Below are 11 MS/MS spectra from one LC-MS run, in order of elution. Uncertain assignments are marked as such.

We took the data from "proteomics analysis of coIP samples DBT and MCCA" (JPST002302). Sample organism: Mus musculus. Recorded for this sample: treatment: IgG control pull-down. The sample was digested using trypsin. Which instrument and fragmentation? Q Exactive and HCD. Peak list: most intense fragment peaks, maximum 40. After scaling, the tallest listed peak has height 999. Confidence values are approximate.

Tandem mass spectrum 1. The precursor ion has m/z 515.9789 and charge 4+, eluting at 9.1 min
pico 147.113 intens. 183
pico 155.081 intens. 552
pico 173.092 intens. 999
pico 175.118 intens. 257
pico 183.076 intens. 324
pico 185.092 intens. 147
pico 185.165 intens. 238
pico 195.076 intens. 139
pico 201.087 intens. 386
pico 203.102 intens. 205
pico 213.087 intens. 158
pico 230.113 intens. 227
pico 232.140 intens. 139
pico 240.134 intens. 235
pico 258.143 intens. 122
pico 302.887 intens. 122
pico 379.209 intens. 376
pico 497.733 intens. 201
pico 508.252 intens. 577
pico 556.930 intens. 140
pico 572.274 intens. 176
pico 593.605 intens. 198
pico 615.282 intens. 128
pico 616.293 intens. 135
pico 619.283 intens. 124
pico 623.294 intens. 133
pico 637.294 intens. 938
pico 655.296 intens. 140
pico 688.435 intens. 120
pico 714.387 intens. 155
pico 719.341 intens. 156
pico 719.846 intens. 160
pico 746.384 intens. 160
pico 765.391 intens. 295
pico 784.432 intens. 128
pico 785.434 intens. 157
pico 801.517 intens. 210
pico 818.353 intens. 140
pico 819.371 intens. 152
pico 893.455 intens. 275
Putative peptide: [+42.0106]-SAETEKEM[+15.9949]ANM[+15.9949]KEEFGR
Assignment confidence: very likely, 85%
Peaks accounted for:
pico 147.113 intens. 183 (?)
pico 155.081 intens. 552 (?)
pico 173.092 intens. 999 (a_2)
pico 175.118 intens. 257 (y_1)
pico 183.076 intens. 324 (b_2-H2O)
pico 185.092 intens. 147 (?)
pico 185.165 intens. 238 (?)
pico 195.076 intens. 139 (?)
pico 201.087 intens. 386 (b_2)
pico 203.102 intens. 205 (?)
pico 213.087 intens. 158 (?)
pico 230.113 intens. 227 (?)
pico 232.140 intens. 139 (y_2)
pico 240.134 intens. 235 (int(EK-H2O))
pico 258.143 intens. 122 (int(EK))
pico 302.887 intens. 122 (?)
pico 379.209 intens. 376 (y_3)
pico 497.733 intens. 201 (?)
pico 508.252 intens. 577 (y_4)
pico 556.930 intens. 140 (?)
pico 572.274 intens. 176 (?)
pico 593.605 intens. 198 (?)
pico 615.282 intens. 128 (?)
pico 616.293 intens. 135 (?)
pico 619.283 intens. 124 (y_5-H2O)
pico 623.294 intens. 133 (?)
pico 637.294 intens. 938 (y_5)
pico 655.296 intens. 140 (?)
pico 688.435 intens. 120 (?)
pico 714.387 intens. 155 (?)
pico 719.341 intens. 156 (?)
pico 719.846 intens. 160 (?)
pico 746.384 intens. 160 (?)
pico 765.391 intens. 295 (y_6)
pico 784.432 intens. 128 (?)
pico 785.434 intens. 157 (?)
pico 801.517 intens. 210 (?)
pico 818.353 intens. 140 (?)
pico 819.371 intens. 152 (?)
pico 893.455 intens. 275 (?)

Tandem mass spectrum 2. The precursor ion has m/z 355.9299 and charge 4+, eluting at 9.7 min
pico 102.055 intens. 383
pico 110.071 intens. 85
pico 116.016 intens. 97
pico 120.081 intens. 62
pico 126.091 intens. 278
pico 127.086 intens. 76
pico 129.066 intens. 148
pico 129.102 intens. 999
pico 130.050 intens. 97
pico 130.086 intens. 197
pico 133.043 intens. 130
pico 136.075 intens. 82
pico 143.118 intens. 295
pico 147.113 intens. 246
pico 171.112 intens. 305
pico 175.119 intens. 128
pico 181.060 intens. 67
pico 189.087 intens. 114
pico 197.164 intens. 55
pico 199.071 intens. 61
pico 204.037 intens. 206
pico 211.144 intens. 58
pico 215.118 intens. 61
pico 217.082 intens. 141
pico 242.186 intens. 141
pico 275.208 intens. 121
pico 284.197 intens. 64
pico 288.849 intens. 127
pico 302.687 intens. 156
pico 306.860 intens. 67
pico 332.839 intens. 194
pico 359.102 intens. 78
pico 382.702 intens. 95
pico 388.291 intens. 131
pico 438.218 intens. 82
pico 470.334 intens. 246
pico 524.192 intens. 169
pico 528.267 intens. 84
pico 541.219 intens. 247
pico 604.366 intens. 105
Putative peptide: [+42.0106]-KLEDEC[+57.0215]SELKK
Assignment confidence: very likely, 90%
Not ruled out: K[+42.0106]LEDEC[+57.0215]SELKK (long shot, 10%)
Localization is not certain.
Peaks accounted for (best match):
pico 102.055 intens. 383 (immonium E)
pico 110.071 intens. 85 (?)
pico 116.016 intens. 97 (?)
pico 120.081 intens. 62 (?)
pico 126.091 intens. 278 (?)
pico 127.086 intens. 76 (?)
pico 129.066 intens. 148 (?)
pico 129.102 intens. 999 (y_1-H2O)
pico 130.050 intens. 97 (?)
pico 130.086 intens. 197 (y_1-NH3)
pico 133.043 intens. 130 (immonium C(cam))
pico 136.075 intens. 82 (?)
pico 143.118 intens. 295 (a_1)
pico 147.113 intens. 246 (y_1)
pico 171.112 intens. 305 (b_1)
pico 175.119 intens. 128 (?)
pico 181.060 intens. 67 (?)
pico 189.087 intens. 114 (?)
pico 197.164 intens. 55 (?)
pico 199.071 intens. 61 (?)
pico 204.037 intens. 206 (?)
pico 211.144 intens. 58 (?)
pico 215.118 intens. 61 (?)
pico 217.082 intens. 141 (?)
pico 242.186 intens. 141 (?)
pico 275.208 intens. 121 (y_2)
pico 284.197 intens. 64 (b_2)
pico 288.849 intens. 127 (?)
pico 302.687 intens. 156 (y_5++)
pico 306.860 intens. 67 (?)
pico 332.839 intens. 194 (?)
pico 359.102 intens. 78 (?)
pico 382.702 intens. 95 (y_6++)
pico 388.291 intens. 131 (y_3)
pico 438.218 intens. 82 (y_7-H2O++)
pico 470.334 intens. 246 (?)
pico 524.192 intens. 169 (?)
pico 528.267 intens. 84 (b_4)
pico 541.219 intens. 247 (?)
pico 604.366 intens. 105 (y_5)

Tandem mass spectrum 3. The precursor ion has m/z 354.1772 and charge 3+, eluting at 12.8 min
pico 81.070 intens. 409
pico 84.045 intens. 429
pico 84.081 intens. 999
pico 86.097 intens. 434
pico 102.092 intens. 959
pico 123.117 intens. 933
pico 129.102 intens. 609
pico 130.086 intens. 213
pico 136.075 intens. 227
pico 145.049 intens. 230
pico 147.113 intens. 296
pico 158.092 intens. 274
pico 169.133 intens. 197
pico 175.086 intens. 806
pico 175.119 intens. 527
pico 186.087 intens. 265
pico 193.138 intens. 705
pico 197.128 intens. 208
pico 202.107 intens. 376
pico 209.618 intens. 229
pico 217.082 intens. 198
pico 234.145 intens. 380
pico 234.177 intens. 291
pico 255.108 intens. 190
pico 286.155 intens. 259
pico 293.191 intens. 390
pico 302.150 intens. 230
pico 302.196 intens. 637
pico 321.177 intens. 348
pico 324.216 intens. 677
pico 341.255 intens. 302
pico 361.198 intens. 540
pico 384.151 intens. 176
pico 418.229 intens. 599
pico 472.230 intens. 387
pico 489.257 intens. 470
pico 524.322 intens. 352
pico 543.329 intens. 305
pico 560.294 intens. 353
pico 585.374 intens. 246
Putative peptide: ANSEVAQWR
Assignment confidence: near certain, 99%
Peaks accounted for:
pico 81.070 intens. 409 (?)
pico 84.045 intens. 429 (immonium E-H2O)
pico 84.081 intens. 999 (?)
pico 86.097 intens. 434 (?)
pico 102.092 intens. 959 (?)
pico 123.117 intens. 933 (?)
pico 129.102 intens. 609 (?)
pico 130.086 intens. 213 (?)
pico 136.075 intens. 227 (?)
pico 145.049 intens. 230 (?)
pico 147.113 intens. 296 (?)
pico 158.092 intens. 274 (a_2)
pico 169.133 intens. 197 (?)
pico 175.086 intens. 806 (?)
pico 175.119 intens. 527 (y_1)
pico 186.087 intens. 265 (b_2)
pico 193.138 intens. 705 (?)
pico 197.128 intens. 208 (?)
pico 202.107 intens. 376 (?)
pico 209.618 intens. 229 (?)
pico 217.082 intens. 198 (?)
pico 234.145 intens. 380 (?)
pico 234.177 intens. 291 (?)
pico 255.108 intens. 190 (b_3-H2O)
pico 286.155 intens. 259 (?)
pico 293.191 intens. 390 (?)
pico 302.150 intens. 230 (?)
pico 302.196 intens. 637 (?)
pico 321.177 intens. 348 (?)
pico 324.216 intens. 677 (?)
pico 341.255 intens. 302 (?)
pico 361.198 intens. 540 (y_2)
pico 384.151 intens. 176 (b_4-H2O)
pico 418.229 intens. 599 (?)
pico 472.230 intens. 387 (y_3-NH3)
pico 489.257 intens. 470 (y_3)
pico 524.322 intens. 352 (?)
pico 543.329 intens. 305 (?)
pico 560.294 intens. 353 (y_4)
pico 585.374 intens. 246 (?)

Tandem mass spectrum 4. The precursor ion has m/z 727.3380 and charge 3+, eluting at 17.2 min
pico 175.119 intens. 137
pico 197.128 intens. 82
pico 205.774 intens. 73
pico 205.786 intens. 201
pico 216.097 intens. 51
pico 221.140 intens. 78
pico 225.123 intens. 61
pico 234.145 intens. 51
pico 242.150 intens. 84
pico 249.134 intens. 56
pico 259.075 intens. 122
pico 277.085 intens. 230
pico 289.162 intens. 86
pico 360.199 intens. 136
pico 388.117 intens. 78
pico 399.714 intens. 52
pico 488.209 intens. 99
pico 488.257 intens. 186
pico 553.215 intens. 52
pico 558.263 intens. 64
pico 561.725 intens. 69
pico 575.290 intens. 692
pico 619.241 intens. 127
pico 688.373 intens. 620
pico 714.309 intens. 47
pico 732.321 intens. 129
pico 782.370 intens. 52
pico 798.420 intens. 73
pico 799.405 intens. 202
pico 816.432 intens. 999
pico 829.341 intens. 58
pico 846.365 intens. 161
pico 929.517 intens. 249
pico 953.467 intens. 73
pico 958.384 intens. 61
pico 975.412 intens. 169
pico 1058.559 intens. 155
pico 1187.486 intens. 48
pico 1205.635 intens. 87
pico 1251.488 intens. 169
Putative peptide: [+42.0106]-KM[+15.9949]EGDLNEM[+15.9949]EIQLSQANR
Assignment confidence: near certain, 98%
Peaks accounted for:
pico 175.119 intens. 137 (y_1)
pico 197.128 intens. 82 (?)
pico 205.774 intens. 73 (?)
pico 205.786 intens. 201 (?)
pico 216.097 intens. 51 (int(SQ))
pico 221.140 intens. 78 (?)
pico 225.123 intens. 61 (?)
pico 234.145 intens. 51 (?)
pico 242.150 intens. 84 (int(IQ))
pico 249.134 intens. 56 (?)
pico 259.075 intens. 122 (int(M[+15.9949]E-H2O))
pico 277.085 intens. 230 (int(M[+15.9949]E))
pico 289.162 intens. 86 (y_2)
pico 360.199 intens. 136 (y_3)
pico 388.117 intens. 78 (?)
pico 399.714 intens. 52 (y_7-H2O++)
pico 488.209 intens. 99 (b_8++)
pico 488.257 intens. 186 (y_4)
pico 553.215 intens. 52 (b_9-NH3++)
pico 558.263 intens. 64 (y_5-NH3)
pico 561.725 intens. 69 (b_9++)
pico 575.290 intens. 692 (y_5)
pico 619.241 intens. 127 (b_5)
pico 688.373 intens. 620 (y_6)
pico 714.309 intens. 47 (b_6-H2O)
pico 732.321 intens. 129 (b_6)
pico 782.370 intens. 52 (b_7-CH4SO)
pico 798.420 intens. 73 (y_7-H2O)
pico 799.405 intens. 202 (y_7-NH3)
pico 816.432 intens. 999 (y_7)
pico 829.341 intens. 58 (b_7-NH3)
pico 846.365 intens. 161 (b_7)
pico 929.517 intens. 249 (y_8)
pico 953.467 intens. 73 (?)
pico 958.384 intens. 61 (b_8-NH3)
pico 975.412 intens. 169 (b_8)
pico 1058.559 intens. 155 (y_9)
pico 1187.486 intens. 48 (b_10-CH4SO)
pico 1205.635 intens. 87 (?)
pico 1251.488 intens. 169 (b_10)

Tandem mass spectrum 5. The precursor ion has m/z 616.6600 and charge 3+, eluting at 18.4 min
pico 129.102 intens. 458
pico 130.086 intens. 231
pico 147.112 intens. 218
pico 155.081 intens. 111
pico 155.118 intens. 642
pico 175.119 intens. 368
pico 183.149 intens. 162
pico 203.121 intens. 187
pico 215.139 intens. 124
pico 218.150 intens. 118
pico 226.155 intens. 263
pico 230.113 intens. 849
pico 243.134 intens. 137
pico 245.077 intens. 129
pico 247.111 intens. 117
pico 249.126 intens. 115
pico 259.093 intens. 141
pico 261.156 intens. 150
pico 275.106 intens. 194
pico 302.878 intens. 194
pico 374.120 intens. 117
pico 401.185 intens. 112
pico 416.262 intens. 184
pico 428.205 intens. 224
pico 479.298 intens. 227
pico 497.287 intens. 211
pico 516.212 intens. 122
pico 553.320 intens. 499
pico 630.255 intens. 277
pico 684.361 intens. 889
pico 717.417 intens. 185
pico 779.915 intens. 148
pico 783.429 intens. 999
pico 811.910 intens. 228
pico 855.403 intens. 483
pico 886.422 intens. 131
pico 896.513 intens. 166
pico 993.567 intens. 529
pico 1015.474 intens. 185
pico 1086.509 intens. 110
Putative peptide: [+42.0106]-KAPGVMDNPLVMHQLR
Assignment confidence: likely, 80%
Not ruled out: K[+42.0106]APGVMDNPLVMHQLR (long shot, 10%)
Localization is not certain.
Peaks accounted for (best match):
pico 129.102 intens. 458 (?)
pico 130.086 intens. 231 (?)
pico 147.112 intens. 218 (?)
pico 155.081 intens. 111 (int(PG))
pico 155.118 intens. 642 (?)
pico 175.119 intens. 368 (y_1)
pico 183.149 intens. 162 (?)
pico 203.121 intens. 187 (?)
pico 215.139 intens. 124 (?)
pico 218.150 intens. 118 (?)
pico 226.155 intens. 263 (?)
pico 230.113 intens. 849 (?)
pico 243.134 intens. 137 (?)
pico 245.077 intens. 129 (?)
pico 247.111 intens. 117 (?)
pico 249.126 intens. 115 (?)
pico 259.093 intens. 141 (?)
pico 261.156 intens. 150 (?)
pico 275.106 intens. 194 (?)
pico 302.878 intens. 194 (?)
pico 374.120 intens. 117 (?)
pico 401.185 intens. 112 (?)
pico 416.262 intens. 184 (y_3)
pico 428.205 intens. 224 (b_8++)
pico 479.298 intens. 227 (?)
pico 497.287 intens. 211 (y_8++)
pico 516.212 intens. 122 (?)
pico 553.320 intens. 499 (y_4)
pico 630.255 intens. 277 (?)
pico 684.361 intens. 889 (y_5)
pico 717.417 intens. 185 (?)
pico 779.915 intens. 148 (?)
pico 783.429 intens. 999 (y_6)
pico 811.910 intens. 228 (?)
pico 855.403 intens. 483 (b_8)
pico 886.422 intens. 131 (?)
pico 896.513 intens. 166 (y_7)
pico 993.567 intens. 529 (y_8)
pico 1015.474 intens. 185 (?)
pico 1086.509 intens. 110 (?)

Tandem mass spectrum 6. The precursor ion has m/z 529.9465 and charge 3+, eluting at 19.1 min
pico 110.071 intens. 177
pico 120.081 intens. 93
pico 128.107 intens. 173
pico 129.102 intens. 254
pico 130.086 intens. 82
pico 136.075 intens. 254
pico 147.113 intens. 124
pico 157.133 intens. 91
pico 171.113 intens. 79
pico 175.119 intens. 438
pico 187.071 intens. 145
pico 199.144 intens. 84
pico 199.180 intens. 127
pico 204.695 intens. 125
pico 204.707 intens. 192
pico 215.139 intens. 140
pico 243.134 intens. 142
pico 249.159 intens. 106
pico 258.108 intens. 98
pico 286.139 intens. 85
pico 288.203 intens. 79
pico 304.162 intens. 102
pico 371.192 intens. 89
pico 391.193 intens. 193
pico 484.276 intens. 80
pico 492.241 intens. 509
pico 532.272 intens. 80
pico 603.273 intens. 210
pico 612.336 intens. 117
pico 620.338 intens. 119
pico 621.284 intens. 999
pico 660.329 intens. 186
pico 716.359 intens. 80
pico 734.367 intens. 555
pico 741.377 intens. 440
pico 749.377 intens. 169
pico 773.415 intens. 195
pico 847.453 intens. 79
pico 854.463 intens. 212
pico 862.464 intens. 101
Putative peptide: [+42.0106]-KLAEQELIETSER
Assignment confidence: very likely, 90%
Not ruled out: K[+42.0106]LAEQELIETSER (long shot, 10%)
Localization is not certain.
Peaks accounted for (best match):
pico 110.071 intens. 177 (?)
pico 120.081 intens. 93 (?)
pico 128.107 intens. 173 (?)
pico 129.102 intens. 254 (?)
pico 130.086 intens. 82 (?)
pico 136.075 intens. 254 (?)
pico 147.113 intens. 124 (?)
pico 157.133 intens. 91 (?)
pico 171.113 intens. 79 (b_1)
pico 175.119 intens. 438 (y_1)
pico 187.071 intens. 145 (?)
pico 199.144 intens. 84 (?)
pico 199.180 intens. 127 (?)
pico 204.695 intens. 125 (?)
pico 204.707 intens. 192 (?)
pico 215.139 intens. 140 (int(EL-CO))
pico 243.134 intens. 142 (int(EL))
pico 249.159 intens. 106 (?)
pico 258.108 intens. 98 (int(EQ))
pico 286.139 intens. 85 (?)
pico 288.203 intens. 79 (?)
pico 304.162 intens. 102 (y_2)
pico 371.192 intens. 89 (b_6++)
pico 391.193 intens. 193 (y_3)
pico 484.276 intens. 80 (b_4)
pico 492.241 intens. 509 (y_4)
pico 532.272 intens. 80 (?)
pico 603.273 intens. 210 (y_5-H2O)
pico 612.336 intens. 117 (b_5)
pico 620.338 intens. 119 (?)
pico 621.284 intens. 999 (y_5)
pico 660.329 intens. 186 (?)
pico 716.359 intens. 80 (y_6-H2O)
pico 734.367 intens. 555 (y_6)
pico 741.377 intens. 440 (b_6)
pico 749.377 intens. 169 (?)
pico 773.415 intens. 195 (?)
pico 847.453 intens. 79 (y_7)
pico 854.463 intens. 212 (b_7)
pico 862.464 intens. 101 (?)

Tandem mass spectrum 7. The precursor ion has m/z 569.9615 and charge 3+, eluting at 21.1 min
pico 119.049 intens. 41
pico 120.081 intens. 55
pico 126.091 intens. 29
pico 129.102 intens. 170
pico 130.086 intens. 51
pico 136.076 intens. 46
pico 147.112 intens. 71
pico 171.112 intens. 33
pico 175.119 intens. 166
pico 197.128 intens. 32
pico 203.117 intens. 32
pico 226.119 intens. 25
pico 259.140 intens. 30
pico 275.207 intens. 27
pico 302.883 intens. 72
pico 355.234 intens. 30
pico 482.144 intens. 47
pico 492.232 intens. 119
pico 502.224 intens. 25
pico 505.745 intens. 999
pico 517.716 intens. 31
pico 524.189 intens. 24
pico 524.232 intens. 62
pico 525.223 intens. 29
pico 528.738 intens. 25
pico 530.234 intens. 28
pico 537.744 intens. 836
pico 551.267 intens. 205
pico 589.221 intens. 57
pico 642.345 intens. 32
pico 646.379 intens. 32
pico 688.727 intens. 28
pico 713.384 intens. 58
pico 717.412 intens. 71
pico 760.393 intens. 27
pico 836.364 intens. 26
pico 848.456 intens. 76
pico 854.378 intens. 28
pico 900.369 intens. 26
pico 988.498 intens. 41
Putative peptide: K[+42.0106]AITDAAM[+15.9949]MAEELKK
Assignment confidence: toss-up, 50%
Not ruled out: [+42.0106]-KAITDAAM[+15.9949]MAEELKK (long shot, 35%)
Localization is not certain.
Peaks accounted for (best match):
pico 119.049 intens. 41 (?)
pico 120.081 intens. 55 (?)
pico 126.091 intens. 29 (immonium K(ac)-NH3)
pico 129.102 intens. 170 (y_1-H2O)
pico 130.086 intens. 51 (y_1-NH3)
pico 136.076 intens. 46 (?)
pico 147.112 intens. 71 (y_1)
pico 171.112 intens. 33 (?)
pico 175.119 intens. 166 (?)
pico 197.128 intens. 32 (?)
pico 203.117 intens. 32 (?)
pico 226.119 intens. 25 (?)
pico 259.140 intens. 30 (?)
pico 275.207 intens. 27 (y_2)
pico 302.883 intens. 72 (?)
pico 355.234 intens. 30 (b_3)
pico 482.144 intens. 47 (?)
pico 492.232 intens. 119 (?)
pico 502.224 intens. 25 (?)
pico 505.745 intens. 999 (?)
pico 517.716 intens. 31 (?)
pico 524.189 intens. 24 (?)
pico 524.232 intens. 62 (?)
pico 525.223 intens. 29 (?)
pico 528.738 intens. 25 (?)
pico 530.234 intens. 28 (?)
pico 537.744 intens. 836 (?)
pico 551.267 intens. 205 (?)
pico 589.221 intens. 57 (?)
pico 642.345 intens. 32 (b_6)
pico 646.379 intens. 32 (y_5)
pico 688.727 intens. 28 (?)
pico 713.384 intens. 58 (b_7)
pico 717.412 intens. 71 (y_6)
pico 760.393 intens. 27 (?)
pico 836.364 intens. 26 (?)
pico 848.456 intens. 76 (y_7)
pico 854.378 intens. 28 (?)
pico 900.369 intens. 26 (?)
pico 988.498 intens. 41 (?)

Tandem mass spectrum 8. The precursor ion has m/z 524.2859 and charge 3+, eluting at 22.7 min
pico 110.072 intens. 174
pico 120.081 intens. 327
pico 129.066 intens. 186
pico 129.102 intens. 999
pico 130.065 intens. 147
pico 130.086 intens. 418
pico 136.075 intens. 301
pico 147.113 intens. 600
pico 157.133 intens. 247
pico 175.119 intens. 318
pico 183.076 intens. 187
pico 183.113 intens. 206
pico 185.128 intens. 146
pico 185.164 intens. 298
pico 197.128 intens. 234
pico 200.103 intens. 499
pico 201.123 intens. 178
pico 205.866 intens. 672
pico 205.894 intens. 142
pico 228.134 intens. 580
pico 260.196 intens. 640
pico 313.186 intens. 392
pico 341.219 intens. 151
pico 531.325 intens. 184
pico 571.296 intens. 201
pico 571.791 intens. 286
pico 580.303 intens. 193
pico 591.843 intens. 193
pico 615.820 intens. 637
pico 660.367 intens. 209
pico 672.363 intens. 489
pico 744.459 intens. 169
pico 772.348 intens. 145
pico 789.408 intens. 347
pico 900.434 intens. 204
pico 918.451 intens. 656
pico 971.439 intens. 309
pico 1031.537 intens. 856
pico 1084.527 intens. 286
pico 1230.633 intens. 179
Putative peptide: AGVLAQLEEERDLK
Assignment confidence: near certain, 99%
Peaks accounted for:
pico 110.072 intens. 174 (?)
pico 120.081 intens. 327 (?)
pico 129.066 intens. 186 (b_2)
pico 129.102 intens. 999 (y_1-H2O)
pico 130.065 intens. 147 (?)
pico 130.086 intens. 418 (y_1-NH3)
pico 136.075 intens. 301 (?)
pico 147.113 intens. 600 (y_1)
pico 157.133 intens. 247 (int(LA-CO))
pico 175.119 intens. 318 (?)
pico 183.076 intens. 187 (?)
pico 183.113 intens. 206 (?)
pico 185.128 intens. 146 (int(LA))
pico 185.164 intens. 298 (?)
pico 197.128 intens. 234 (?)
pico 200.103 intens. 499 (int(AQ))
pico 201.123 intens. 178 (?)
pico 205.866 intens. 672 (?)
pico 205.894 intens. 142 (?)
pico 228.134 intens. 580 (b_3)
pico 260.196 intens. 640 (y_2)
pico 313.186 intens. 392 (int(LAQ))
pico 341.219 intens. 151 (b_4)
pico 531.325 intens. 184 (y_4)
pico 571.296 intens. 201 (y_9-H2O++)
pico 571.791 intens. 286 (y_9-NH3++)
pico 580.303 intens. 193 (y_9++)
pico 591.843 intens. 193 (?)
pico 615.820 intens. 637 (y_10++)
pico 660.367 intens. 209 (y_5)
pico 672.363 intens. 489 (y_11++)
pico 744.459 intens. 169 (?)
pico 772.348 intens. 145 (?)
pico 789.408 intens. 347 (y_6)
pico 900.434 intens. 204 (y_7-H2O)
pico 918.451 intens. 656 (y_7)
pico 971.439 intens. 309 (?)
pico 1031.537 intens. 856 (y_8)
pico 1084.527 intens. 286 (?)
pico 1230.633 intens. 179 (y_10)

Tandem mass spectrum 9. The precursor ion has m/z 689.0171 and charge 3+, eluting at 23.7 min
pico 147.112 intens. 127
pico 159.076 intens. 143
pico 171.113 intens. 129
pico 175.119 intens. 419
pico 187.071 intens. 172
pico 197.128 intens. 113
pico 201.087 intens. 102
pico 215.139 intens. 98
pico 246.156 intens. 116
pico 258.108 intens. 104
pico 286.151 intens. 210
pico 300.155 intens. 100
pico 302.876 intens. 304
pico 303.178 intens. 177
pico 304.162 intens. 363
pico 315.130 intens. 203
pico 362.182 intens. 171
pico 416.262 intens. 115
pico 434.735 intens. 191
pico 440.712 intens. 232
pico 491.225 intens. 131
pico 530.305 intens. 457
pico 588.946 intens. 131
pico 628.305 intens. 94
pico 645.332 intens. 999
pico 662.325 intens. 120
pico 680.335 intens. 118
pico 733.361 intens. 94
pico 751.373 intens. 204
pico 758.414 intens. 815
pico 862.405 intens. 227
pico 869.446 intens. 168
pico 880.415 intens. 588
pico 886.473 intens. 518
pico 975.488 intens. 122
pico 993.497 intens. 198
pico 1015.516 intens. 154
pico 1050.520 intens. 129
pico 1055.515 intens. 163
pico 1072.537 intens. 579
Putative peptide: [+42.0106]-KHADSVAELGEQIDNLQR
Assignment confidence: very likely, 95%
Peaks accounted for:
pico 147.112 intens. 127 (?)
pico 159.076 intens. 143 (int(AD-CO))
pico 171.113 intens. 129 (b_1)
pico 175.119 intens. 419 (y_1)
pico 187.071 intens. 172 (int(AD))
pico 197.128 intens. 113 (?)
pico 201.087 intens. 102 (int(AE))
pico 215.139 intens. 98 (?)
pico 246.156 intens. 116 (?)
pico 258.108 intens. 104 (int(EQ))
pico 286.151 intens. 210 (y_2-NH3)
pico 300.155 intens. 100 (int(VAE))
pico 302.876 intens. 304 (?)
pico 303.178 intens. 177 (y_2)
pico 304.162 intens. 363 (?)
pico 315.130 intens. 203 (int(GEQ))
pico 362.182 intens. 171 (b_3-NH3)
pico 416.262 intens. 115 (y_3)
pico 434.735 intens. 191 (y_7-H2O++)
pico 440.712 intens. 232 (b_8++)
pico 491.225 intens. 131 (?)
pico 530.305 intens. 457 (y_4)
pico 588.946 intens. 131 (?)
pico 628.305 intens. 94 (y_5-NH3)
pico 645.332 intens. 999 (y_5)
pico 662.325 intens. 120 (b_6-H2O)
pico 680.335 intens. 118 (b_6)
pico 733.361 intens. 94 (b_7-H2O)
pico 751.373 intens. 204 (b_7)
pico 758.414 intens. 815 (y_6)
pico 862.405 intens. 227 (b_8-H2O)
pico 869.446 intens. 168 (y_7-NH3)
pico 880.415 intens. 588 (b_8)
pico 886.473 intens. 518 (y_7)
pico 975.488 intens. 122 (b_9-H2O)
pico 993.497 intens. 198 (b_9)
pico 1015.516 intens. 154 (y_8)
pico 1050.520 intens. 129 (b_10)
pico 1055.515 intens. 163 (y_9-NH3)
pico 1072.537 intens. 579 (y_9)

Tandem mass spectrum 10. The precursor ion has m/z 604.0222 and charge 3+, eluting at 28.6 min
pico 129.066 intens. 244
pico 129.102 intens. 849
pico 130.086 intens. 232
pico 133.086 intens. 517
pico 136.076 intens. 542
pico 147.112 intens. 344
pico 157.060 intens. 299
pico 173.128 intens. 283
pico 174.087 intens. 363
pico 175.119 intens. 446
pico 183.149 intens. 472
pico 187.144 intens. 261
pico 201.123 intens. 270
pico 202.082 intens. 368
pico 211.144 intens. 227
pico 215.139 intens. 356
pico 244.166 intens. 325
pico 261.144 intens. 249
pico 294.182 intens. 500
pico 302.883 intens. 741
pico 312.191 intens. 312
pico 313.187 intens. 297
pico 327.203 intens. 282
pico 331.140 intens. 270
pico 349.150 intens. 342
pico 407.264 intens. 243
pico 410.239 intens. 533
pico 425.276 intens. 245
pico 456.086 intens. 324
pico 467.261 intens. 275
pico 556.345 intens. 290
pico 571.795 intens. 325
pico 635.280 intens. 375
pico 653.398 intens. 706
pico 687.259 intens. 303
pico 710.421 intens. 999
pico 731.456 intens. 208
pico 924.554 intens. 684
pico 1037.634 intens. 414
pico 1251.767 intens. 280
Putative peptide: NSFPITIITLGPPSKPK
Assignment confidence: near certain, 99%
Peaks accounted for:
pico 129.066 intens. 244 (?)
pico 129.102 intens. 849 (y_1-H2O)
pico 130.086 intens. 232 (y_1-NH3)
pico 133.086 intens. 517 (?)
pico 136.076 intens. 542 (?)
pico 147.112 intens. 344 (y_1)
pico 157.060 intens. 299 (?)
pico 173.128 intens. 283 (?)
pico 174.087 intens. 363 (a_2)
pico 175.119 intens. 446 (?)
pico 183.149 intens. 472 (?)
pico 187.144 intens. 261 (?)
pico 201.123 intens. 270 (?)
pico 202.082 intens. 368 (b_2)
pico 211.144 intens. 227 (?)
pico 215.139 intens. 356 (?)
pico 244.166 intens. 325 (y_2)
pico 261.144 intens. 249 (?)
pico 294.182 intens. 500 (int(PIT-H2O))
pico 302.883 intens. 741 (?)
pico 312.191 intens. 312 (int(PIT))
pico 313.187 intens. 297 (int(PSK))
pico 327.203 intens. 282 (y_6++)
pico 331.140 intens. 270 (b_3-H2O)
pico 349.150 intens. 342 (b_3)
pico 407.264 intens. 243 (?)
pico 410.239 intens. 533 (int(PPSK))
pico 425.276 intens. 245 (int(PITI))
pico 456.086 intens. 324 (?)
pico 467.261 intens. 275 (?)
pico 556.345 intens. 290 (y_5)
pico 571.795 intens. 325 (?)
pico 635.280 intens. 375 (?)
pico 653.398 intens. 706 (y_6)
pico 687.259 intens. 303 (?)
pico 710.421 intens. 999 (y_7)
pico 731.456 intens. 208 (y_14++)
pico 924.554 intens. 684 (y_9)
pico 1037.634 intens. 414 (y_10)
pico 1251.767 intens. 280 (y_12)

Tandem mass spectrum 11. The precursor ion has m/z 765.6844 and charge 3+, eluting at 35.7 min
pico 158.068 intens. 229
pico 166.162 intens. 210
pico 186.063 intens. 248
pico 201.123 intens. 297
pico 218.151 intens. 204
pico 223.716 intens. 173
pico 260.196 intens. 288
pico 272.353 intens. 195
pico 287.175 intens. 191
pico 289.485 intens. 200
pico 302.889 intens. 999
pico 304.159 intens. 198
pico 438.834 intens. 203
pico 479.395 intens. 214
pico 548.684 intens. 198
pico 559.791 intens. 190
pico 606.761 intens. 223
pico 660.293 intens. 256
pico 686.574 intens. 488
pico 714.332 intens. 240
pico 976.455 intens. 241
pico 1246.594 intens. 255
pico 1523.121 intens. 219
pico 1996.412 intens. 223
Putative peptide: not identified